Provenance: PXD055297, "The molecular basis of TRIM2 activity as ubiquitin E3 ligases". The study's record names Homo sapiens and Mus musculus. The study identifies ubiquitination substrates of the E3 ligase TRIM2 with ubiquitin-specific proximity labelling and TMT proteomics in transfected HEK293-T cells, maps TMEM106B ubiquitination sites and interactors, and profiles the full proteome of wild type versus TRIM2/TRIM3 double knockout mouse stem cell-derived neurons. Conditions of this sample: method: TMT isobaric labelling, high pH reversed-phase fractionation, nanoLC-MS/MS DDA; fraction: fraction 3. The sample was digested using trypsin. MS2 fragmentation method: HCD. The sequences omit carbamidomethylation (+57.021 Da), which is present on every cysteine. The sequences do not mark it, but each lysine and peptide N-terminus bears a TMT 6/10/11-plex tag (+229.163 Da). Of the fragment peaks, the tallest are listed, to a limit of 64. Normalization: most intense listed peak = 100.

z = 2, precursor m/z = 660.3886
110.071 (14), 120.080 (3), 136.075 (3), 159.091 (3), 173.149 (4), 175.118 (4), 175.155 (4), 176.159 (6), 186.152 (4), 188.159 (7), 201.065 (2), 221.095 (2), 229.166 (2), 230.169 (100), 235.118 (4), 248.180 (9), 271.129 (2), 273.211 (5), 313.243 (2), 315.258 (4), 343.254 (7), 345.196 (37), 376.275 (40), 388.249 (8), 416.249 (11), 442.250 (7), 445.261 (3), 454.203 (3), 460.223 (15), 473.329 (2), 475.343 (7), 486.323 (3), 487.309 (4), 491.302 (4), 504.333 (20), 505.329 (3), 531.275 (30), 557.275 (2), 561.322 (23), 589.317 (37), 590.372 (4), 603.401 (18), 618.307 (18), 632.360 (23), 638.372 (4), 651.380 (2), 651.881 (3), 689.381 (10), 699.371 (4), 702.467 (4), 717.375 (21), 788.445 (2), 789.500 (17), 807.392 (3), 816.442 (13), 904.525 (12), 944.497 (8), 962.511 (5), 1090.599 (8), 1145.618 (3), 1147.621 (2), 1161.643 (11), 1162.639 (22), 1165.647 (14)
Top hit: WDSVVQK (0.99)
Mods: only the fixed ones
Elemental formula: C55[13C]8H100N12[15N]2O16
Monoisotopic mass: 1318.7651 Da
Precursor error: -1.8 ppm
Bond coverage: 6 of 6
Source protein: U3 small nucleolar RNA-associated protein 14 homolog A (Utp14a, Q640M1)
Location: 144-150
Neutral mass: 1318.763 Da
Order not fixed by the main ion series: none
Peak assignments: {"159.091": "W immonium", "230.169": "whole tag", "376.275": "y1", "388.249": "a1", "416.249": "b1", "486.323": "y2-H2O", "487.309": "y2-NH3", "504.333": "y2", "531.275": "b2", "603.401": "y3", "618.307": "b3", "651.380": "p-H2O^2+", "651.881": "p-NH3^2+", "689.381": "a4", "699.371": "b4-H2O", "702.467": "y4", "717.375": "b4", "788.445": "a5", "789.500": "y5", "816.442": "b5", "904.525": "y6", "944.497": "b6"}